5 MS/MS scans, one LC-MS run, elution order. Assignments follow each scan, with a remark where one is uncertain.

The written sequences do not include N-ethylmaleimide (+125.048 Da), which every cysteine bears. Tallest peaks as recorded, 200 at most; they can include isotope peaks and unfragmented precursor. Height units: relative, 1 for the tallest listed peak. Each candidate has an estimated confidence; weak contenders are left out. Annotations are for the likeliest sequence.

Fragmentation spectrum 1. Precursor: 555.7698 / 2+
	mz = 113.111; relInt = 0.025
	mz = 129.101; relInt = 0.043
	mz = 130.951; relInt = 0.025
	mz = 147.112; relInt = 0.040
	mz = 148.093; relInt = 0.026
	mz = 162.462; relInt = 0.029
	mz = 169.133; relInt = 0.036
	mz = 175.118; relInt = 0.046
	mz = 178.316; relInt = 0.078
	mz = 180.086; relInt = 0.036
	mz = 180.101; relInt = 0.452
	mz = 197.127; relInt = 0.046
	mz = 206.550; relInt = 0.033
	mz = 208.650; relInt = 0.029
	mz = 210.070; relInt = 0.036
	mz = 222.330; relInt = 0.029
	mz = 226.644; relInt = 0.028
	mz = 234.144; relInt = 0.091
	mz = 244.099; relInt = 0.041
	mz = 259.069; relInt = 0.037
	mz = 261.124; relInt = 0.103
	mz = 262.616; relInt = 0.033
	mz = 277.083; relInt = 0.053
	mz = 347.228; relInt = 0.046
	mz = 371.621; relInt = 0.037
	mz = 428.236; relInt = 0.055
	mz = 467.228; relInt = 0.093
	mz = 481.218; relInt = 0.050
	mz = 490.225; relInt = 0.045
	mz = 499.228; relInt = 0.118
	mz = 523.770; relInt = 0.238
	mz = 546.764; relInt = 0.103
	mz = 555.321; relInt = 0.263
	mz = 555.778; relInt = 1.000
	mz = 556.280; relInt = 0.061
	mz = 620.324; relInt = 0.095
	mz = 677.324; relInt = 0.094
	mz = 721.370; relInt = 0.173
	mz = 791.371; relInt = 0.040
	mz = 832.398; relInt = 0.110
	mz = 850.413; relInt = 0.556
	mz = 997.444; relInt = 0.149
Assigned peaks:
147.112  y1 +K
234.144  y2 +S
347.228  y3 +L
620.324  y6 +GSE
721.370  y7 +T
850.413  y8 +E
997.444  y9 +M(ox)
499.228  y9++
261.124  b2 +IM(ox)
129.101  y1-H2O
832.398  y8-H2O
467.228  y9-CH4SO++
490.225  y9-H2O++
197.127  b2-CH4SO
523.770  parent-CH4SO++
546.764  parent-H2O++
277.083  internal M(ox)E
Proposed sequence: IM(ox)ETGSELSK [medium]; IM(ox)ESGTELSK [very low]

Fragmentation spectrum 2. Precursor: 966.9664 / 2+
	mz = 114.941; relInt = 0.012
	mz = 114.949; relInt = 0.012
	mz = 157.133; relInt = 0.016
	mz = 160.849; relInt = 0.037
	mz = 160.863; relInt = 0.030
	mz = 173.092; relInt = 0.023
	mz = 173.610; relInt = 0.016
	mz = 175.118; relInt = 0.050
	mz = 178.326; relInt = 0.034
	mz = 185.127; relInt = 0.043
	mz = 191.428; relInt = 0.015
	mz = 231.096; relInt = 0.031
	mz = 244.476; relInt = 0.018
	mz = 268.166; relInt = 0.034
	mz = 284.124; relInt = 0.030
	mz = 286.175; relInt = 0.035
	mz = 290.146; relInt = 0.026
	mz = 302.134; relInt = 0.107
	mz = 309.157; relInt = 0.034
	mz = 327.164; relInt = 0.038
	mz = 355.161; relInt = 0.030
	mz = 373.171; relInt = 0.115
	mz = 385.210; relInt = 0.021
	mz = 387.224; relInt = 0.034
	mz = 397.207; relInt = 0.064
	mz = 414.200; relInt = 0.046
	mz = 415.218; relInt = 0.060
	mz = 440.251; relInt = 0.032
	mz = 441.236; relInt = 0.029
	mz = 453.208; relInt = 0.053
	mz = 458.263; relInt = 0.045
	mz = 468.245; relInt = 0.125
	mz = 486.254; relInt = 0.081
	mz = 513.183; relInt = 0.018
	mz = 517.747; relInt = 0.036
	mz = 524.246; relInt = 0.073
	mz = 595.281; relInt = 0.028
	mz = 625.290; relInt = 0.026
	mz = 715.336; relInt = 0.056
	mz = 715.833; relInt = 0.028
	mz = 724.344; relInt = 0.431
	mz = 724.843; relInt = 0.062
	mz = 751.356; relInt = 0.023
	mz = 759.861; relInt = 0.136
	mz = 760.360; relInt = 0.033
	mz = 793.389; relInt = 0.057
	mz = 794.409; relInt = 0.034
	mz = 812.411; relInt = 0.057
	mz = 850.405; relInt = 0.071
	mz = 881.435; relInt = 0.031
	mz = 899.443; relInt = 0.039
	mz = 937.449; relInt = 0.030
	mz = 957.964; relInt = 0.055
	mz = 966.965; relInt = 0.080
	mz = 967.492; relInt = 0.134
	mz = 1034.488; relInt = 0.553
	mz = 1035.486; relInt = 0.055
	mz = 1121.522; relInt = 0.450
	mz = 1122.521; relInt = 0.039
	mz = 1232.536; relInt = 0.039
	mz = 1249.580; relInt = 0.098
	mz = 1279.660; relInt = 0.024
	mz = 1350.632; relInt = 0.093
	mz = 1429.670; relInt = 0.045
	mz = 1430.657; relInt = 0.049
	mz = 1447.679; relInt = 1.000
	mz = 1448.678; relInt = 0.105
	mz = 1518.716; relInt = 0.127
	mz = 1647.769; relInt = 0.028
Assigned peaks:
175.118  y1 +R
290.146  y2 +D
453.208  y3 +Y
524.246  y4 +A
595.281  y5 +A
793.389  y7 +PT
850.405  y8 +G
1034.488  y10 +PS
517.747  y10++
1121.522  y11 +S
1249.580  y12 +Q
625.290  y12++
1350.632  y13 +T
1447.679  y14 +P
724.344  y14++
1518.716  y15 +A
759.861  y15++
1647.769  y16 +E
185.127  b2 +LA
286.175  b3 +T
415.218  b4 +E
486.254  b5 +A
812.411  b8 +PTQ
899.443  b9 +S
1429.670  y14-H2O
1430.657  y14-NH3
715.336  y14-H2O++
751.356  y15-NH3++
268.166  b3-H2O
397.207  b4-H2O
468.245  b5-H2O
794.409  b8-H2O
881.435  b9-H2O
157.133  a2
387.224  a4
458.263  a5
957.964  parent-H2O++
966.965  parent++
173.092  internal AT
231.096  internal TE
284.124  internal ATE-H2O
302.134  internal ATE
309.157  internal PTQ-H2O
327.164  internal PTQ
373.171  internal ATEA
414.200  internal PTQS
715.833  y14-H2O++ M+1
724.843  y14++ M+1
760.360  y15++ M+1
1035.486  y10 M+1
1122.521  y11 M+1
1448.678  y14 M+1
Proposed sequence: LATEAPTQSPSGPTAAYDR [high]
Formula: C82H129N23O31 | Residues whose order the peaks leave open: L1-A2, P10-S11, P13-T14

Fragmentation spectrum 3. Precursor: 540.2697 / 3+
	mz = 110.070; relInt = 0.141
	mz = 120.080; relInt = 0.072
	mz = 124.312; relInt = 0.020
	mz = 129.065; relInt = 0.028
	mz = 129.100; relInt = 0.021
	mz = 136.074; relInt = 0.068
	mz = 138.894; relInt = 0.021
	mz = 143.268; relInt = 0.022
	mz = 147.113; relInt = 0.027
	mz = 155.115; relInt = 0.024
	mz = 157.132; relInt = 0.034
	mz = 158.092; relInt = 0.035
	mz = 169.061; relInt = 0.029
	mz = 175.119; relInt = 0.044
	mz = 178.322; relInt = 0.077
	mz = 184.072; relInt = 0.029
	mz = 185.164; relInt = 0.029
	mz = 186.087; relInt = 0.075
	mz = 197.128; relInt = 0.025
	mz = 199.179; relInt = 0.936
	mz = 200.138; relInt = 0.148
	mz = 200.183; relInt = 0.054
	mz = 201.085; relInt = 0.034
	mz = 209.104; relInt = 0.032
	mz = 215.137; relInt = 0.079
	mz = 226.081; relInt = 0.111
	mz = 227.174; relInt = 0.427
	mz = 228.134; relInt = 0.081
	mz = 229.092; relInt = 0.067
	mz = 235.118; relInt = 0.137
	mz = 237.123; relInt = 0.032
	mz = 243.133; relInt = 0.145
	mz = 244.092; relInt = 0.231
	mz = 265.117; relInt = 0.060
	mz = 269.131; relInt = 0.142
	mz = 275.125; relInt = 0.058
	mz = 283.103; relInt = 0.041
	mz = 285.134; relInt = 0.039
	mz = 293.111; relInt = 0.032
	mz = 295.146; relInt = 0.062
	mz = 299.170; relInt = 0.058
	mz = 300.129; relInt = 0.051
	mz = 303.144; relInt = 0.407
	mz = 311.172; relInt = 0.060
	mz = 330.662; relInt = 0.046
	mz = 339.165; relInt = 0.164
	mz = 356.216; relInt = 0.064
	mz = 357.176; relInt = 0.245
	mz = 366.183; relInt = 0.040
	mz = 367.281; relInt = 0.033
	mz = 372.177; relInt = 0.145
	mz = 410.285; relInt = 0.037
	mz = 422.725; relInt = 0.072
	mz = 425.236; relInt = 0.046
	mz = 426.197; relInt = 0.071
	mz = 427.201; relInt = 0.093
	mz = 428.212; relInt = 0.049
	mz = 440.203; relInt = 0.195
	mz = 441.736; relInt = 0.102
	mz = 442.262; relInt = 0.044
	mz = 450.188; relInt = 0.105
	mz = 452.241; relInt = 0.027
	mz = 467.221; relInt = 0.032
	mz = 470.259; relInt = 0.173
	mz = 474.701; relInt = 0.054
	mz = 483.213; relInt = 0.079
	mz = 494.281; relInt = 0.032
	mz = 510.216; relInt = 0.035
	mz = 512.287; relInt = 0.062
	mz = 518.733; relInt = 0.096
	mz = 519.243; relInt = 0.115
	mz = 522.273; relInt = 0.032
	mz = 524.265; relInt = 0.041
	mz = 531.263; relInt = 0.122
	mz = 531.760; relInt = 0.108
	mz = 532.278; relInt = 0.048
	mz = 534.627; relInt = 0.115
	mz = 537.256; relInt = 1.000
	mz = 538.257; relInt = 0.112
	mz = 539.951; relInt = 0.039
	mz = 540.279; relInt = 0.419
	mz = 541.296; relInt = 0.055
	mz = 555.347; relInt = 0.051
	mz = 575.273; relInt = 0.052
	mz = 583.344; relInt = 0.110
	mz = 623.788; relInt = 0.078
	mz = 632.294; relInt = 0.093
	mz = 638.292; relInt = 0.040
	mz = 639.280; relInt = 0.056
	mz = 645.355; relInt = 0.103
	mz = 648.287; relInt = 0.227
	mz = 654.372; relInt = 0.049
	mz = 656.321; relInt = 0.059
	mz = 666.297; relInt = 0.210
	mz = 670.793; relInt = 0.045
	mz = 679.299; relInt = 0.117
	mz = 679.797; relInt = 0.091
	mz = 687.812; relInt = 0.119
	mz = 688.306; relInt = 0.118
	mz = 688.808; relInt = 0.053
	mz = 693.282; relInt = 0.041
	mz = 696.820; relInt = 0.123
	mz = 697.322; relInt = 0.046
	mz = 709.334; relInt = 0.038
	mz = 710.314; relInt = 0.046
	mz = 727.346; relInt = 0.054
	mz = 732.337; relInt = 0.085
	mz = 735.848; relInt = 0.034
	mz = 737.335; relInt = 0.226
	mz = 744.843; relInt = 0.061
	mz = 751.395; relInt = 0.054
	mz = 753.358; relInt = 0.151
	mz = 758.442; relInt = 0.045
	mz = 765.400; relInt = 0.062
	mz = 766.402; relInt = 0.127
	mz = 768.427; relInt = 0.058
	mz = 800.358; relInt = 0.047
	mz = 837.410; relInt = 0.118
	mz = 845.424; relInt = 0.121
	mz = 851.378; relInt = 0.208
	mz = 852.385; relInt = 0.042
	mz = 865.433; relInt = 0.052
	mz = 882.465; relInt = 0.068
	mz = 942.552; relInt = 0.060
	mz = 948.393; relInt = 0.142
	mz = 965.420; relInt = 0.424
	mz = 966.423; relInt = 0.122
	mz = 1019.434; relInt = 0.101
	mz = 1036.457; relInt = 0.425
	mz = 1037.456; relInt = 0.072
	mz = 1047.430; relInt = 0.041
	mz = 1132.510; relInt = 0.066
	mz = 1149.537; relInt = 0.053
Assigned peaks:
303.144  y2 +HF
440.203  y3 +H
537.256  y4 +P
269.131  y4++
666.297  y5 +E
737.335  y6 +A
851.378  y7 +N
426.197  y7++
965.420  y8 +N
483.213  y8++
1036.457  y9 +A
518.733  y9++
1149.537  y10 +L
575.273  y10++
632.294  y11++ +N
696.820  y12++ +E
753.358  y13++ +L
227.174  b2 +IL
356.216  b3 +E
470.259  b4 +N
583.344  b5 +L
768.427  b7 +AN
882.465  b8 +N
285.134  y2-H2O
519.243  y4-H2O
648.287  y5-H2O
948.393  y8-NH3
474.701  y8-NH3++
1019.434  y9-NH3
510.216  y9-NH3++
1132.510  y10-NH3
623.788  y11-NH3++
687.812  y12-H2O++
744.843  y13-NH3++
751.395  b7-NH3
865.433  b8-NH3
199.179  a2
442.262  a4
555.347  a5
158.092  internal AN-CO
186.087  internal AN
200.138  internal NL-CO
201.085  internal AE
215.137  internal LE-CO
226.081  internal EN-H2O
228.134  internal NL
229.092  internal NN
235.118  internal PH
243.133  internal LE
244.092  internal EN
275.125  internal HH
299.170  internal NLA
300.129  internal ANN
339.165  internal LEN-H2O
357.176  internal LEN
372.177  internal PHH
428.212  internal ENLA
110.070  imm(H)
120.080  imm(F)
200.183  a2 M+1
538.257  y4 M+1
697.322  y12++ M+1
852.385  y7 M+1
966.423  y8 M+1
1037.456  y9 M+1
Proposed sequence: ILENLANNAEPHHF [high]
Formula: C72H107N21O22 | Residues whose order the peaks leave open: H13-F14

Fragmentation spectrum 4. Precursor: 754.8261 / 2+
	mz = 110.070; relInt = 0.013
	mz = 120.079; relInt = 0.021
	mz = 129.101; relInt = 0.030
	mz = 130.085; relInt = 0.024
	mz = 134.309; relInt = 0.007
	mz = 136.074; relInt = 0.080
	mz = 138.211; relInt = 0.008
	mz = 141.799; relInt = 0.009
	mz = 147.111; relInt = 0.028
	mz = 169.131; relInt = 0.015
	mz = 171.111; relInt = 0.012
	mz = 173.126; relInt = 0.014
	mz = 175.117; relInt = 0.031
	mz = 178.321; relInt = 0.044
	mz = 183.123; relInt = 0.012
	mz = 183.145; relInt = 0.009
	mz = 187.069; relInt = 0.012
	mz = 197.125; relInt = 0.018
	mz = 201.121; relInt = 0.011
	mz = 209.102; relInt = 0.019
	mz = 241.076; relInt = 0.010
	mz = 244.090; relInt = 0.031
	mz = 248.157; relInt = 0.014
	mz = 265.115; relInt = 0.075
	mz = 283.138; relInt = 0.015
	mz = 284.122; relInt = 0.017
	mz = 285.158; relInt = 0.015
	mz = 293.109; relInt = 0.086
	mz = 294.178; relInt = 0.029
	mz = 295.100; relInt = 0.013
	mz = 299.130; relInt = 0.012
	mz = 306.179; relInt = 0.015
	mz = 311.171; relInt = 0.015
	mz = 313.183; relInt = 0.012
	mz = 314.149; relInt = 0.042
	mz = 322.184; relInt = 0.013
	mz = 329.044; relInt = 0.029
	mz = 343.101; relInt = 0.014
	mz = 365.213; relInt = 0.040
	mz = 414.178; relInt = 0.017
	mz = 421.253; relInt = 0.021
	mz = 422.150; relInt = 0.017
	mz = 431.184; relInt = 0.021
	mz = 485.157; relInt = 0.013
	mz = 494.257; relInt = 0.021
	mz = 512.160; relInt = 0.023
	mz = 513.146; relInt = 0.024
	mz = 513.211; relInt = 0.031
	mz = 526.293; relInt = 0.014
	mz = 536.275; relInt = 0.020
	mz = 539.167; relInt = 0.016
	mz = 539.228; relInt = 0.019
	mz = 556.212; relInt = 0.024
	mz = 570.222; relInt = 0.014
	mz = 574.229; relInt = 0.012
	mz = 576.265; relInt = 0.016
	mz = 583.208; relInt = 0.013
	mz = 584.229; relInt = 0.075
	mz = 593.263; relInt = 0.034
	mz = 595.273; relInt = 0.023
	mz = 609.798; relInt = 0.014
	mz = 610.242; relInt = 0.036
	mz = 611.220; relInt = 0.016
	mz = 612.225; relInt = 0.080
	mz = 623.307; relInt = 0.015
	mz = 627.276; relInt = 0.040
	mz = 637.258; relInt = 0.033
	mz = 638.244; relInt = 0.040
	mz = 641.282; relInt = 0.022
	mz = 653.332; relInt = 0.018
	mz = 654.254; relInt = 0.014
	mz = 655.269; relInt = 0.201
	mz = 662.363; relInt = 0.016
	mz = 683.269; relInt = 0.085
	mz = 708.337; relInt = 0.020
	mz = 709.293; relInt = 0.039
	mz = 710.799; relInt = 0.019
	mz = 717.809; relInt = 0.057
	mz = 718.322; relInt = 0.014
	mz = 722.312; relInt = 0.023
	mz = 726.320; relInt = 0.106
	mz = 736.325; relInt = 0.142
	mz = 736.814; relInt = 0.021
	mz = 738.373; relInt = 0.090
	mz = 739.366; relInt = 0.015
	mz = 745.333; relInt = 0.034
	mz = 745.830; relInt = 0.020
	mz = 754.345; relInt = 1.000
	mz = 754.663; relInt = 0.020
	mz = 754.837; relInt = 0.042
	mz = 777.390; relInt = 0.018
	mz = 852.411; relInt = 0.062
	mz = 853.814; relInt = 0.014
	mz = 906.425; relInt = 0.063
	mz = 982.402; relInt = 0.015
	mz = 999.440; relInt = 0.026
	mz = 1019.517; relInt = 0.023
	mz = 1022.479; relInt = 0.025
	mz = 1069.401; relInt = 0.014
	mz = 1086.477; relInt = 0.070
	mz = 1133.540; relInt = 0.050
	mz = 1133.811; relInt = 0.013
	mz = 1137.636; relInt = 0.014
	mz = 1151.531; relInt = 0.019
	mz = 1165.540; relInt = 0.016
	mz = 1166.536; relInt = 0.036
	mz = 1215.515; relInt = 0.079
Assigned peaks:
147.111  y1 +K
294.178  y2 +F
365.213  y3 +A
494.257  y4 +E
738.373  y6 +PF
852.411  y7 +N
999.440  y8 +M(ox)
1086.477  y9 +S
1215.515  y10 +E
293.109  b2 +YE
422.150  b3 +E
129.101  y1-H2O
130.085  y1-NH3
623.307  y5-H2O
1022.479  y9-CH4SO
265.115  a2
722.312  parent-CH4SO++
120.079  imm(F)
136.074  imm(Y)
Proposed sequence: YEESM(ox)NPFEAFK isolated at M+1 [high]
Formula: C68H94N14O23S | Residues whose order the peaks leave open: Y1-E2, P7-F8

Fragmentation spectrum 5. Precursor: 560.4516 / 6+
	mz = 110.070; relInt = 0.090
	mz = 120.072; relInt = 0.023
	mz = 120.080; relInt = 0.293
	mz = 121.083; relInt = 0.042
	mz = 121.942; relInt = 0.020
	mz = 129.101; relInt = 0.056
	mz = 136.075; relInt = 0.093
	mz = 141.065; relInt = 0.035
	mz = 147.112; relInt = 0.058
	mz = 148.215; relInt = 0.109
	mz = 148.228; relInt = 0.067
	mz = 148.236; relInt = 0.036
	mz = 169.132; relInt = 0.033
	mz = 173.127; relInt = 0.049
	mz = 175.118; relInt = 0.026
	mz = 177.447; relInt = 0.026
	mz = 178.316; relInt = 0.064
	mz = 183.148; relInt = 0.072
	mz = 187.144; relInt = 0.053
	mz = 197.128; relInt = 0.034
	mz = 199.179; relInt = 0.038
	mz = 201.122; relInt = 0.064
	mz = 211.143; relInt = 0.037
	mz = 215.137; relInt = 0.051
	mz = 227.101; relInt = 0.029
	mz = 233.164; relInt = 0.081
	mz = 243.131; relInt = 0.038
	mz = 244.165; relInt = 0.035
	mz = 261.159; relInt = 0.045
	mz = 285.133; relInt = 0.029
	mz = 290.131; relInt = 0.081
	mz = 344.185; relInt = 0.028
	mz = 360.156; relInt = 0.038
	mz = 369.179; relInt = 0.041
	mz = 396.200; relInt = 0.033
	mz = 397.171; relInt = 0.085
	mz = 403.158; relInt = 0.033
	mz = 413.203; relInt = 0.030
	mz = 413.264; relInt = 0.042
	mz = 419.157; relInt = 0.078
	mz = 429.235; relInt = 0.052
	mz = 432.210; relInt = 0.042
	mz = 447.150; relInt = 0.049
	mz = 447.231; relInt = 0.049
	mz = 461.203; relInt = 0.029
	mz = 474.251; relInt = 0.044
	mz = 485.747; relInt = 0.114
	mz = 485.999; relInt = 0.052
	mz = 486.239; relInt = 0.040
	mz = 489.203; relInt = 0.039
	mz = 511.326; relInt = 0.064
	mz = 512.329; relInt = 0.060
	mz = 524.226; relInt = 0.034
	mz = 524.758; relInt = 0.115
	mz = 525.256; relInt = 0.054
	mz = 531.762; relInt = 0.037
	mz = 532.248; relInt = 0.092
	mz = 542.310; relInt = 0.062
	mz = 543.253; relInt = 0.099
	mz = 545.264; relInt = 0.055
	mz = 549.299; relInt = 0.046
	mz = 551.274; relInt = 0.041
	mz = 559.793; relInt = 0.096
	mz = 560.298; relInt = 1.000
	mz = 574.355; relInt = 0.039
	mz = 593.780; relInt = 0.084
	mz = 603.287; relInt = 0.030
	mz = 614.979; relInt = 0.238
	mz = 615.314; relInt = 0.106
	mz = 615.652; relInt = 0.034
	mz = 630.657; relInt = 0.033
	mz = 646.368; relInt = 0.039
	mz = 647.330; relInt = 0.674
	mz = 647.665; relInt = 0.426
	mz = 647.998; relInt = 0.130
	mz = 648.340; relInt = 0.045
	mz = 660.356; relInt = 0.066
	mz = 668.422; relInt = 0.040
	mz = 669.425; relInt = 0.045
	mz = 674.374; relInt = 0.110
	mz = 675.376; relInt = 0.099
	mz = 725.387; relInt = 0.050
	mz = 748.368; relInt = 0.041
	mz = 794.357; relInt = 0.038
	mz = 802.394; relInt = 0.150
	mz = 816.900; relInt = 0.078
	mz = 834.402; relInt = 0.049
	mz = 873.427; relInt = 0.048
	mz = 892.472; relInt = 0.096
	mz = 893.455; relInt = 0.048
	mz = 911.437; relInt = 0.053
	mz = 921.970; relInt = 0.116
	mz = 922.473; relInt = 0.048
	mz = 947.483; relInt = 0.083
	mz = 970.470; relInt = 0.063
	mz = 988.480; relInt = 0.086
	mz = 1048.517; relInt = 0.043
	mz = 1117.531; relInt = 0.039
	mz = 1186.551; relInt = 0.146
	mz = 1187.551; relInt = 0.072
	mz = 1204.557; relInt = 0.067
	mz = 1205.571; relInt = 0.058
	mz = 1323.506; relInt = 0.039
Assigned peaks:
147.112  y1 +K
725.387  y7
911.437  y9 +AD
1048.517  y10 +H
524.758  y10++
816.900  y16++
873.427  y17++ +L
921.970  y18++ +P
614.979  y18+++
647.330  y19+++ +P
261.159  b2 +FL
970.470  b8
1117.531  b9 +F
1204.557  b10 +S
129.101  y1-H2O
432.210  y5-NH3
447.231  y9-H2O++
1186.551  b10-H2O
593.780  b10-H2O++
748.368  b13-H2O++
233.164  a2
183.148  internal LP-CO
211.143  internal LP
110.070  imm(H)
120.080  imm(F)
136.075  imm(Y)
121.083  imm(F) M+1
525.256  y10++ M+1
615.314  y18+++ M+1
615.652  y18+++ M+2
647.665  y19+++ M+1
647.998  y19+++ M+2
922.473  y18++ M+1
1187.551  b10-H2O M+1
1205.571  b10 M+1
Proposed sequence: FLLQHESDFSVLPPLGPHGVHHADLYGSGTK isolated at M+2 [fairly high]
Formula: C154H227N41O44 | Residues whose order the peaks leave open: F1-L2, L3-D8, V11-L12, G16-H21, A23-D24, L25-T30

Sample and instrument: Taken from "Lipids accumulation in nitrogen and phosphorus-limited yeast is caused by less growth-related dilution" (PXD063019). The study's record names Yarrowia lipolytica and Rhodotorula toruloides. The study tests whether lipid accumulation in nitrogen- or phosphorus-limited oleaginous yeasts comes from higher lipid biosynthetic flux or from less dilution by growth, using 13C-glucose tracing and quantitative proteomics in Rhodotorula toruloides and Yarrowia lipolytica. These runs are label-free, absolute-quantification proteomics of R. toruloides lysate spiked with the UPS2 standard and fractionated by reverse-phase HPLC. The sample: strain: IFO0880; material: cells; method: label-free data-dependent acquisition, Orbitrap Fusion Lumos. Protein cleavage by trypsin. Ions fragmented via HCD.